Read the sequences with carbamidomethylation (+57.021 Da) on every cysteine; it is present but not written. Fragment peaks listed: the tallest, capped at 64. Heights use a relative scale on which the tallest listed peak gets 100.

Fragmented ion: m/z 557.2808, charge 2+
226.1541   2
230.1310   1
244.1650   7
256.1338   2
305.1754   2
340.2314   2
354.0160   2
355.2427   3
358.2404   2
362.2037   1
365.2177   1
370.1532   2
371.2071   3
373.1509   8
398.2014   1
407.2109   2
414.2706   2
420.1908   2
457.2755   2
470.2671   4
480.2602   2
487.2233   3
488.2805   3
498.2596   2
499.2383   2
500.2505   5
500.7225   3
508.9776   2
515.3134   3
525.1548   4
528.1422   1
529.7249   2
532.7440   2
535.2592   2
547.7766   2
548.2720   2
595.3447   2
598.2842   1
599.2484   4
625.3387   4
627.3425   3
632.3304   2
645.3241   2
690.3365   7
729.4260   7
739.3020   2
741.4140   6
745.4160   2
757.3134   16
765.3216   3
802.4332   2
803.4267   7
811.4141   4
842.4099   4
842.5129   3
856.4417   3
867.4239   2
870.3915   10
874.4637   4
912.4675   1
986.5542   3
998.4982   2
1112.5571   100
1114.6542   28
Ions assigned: 226.1541 [y2-H2O], 244.1650 [y2], 362.2037 [y7-H2O^2+], 371.2071 [y7^2+], 373.1509 [b3], 414.2706 [y4], 515.3134 [y5], 548.2720 [prec-H2O^2+], 599.2484 [b5], 627.3425 [y6-NH3], 739.3020 [b7-H2O], 741.4140 [y7], 757.3134 [b7], 870.3915 [b8]
Proposed peptides:
* QFD[Dehydrated]PETGLPK (tentative, 55%)
Neutral mass: 1112.547 Da

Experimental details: The sample was taken from Akkermansia muciniphila ATCC BAA-835. Conditions of this sample: strain: ATCC BAA-835; treatment: monoculture; medium: BHI base medium; material: cell pellet; time: 24 h. Digestion: trypsin. MS instrument: timsTOF Pro.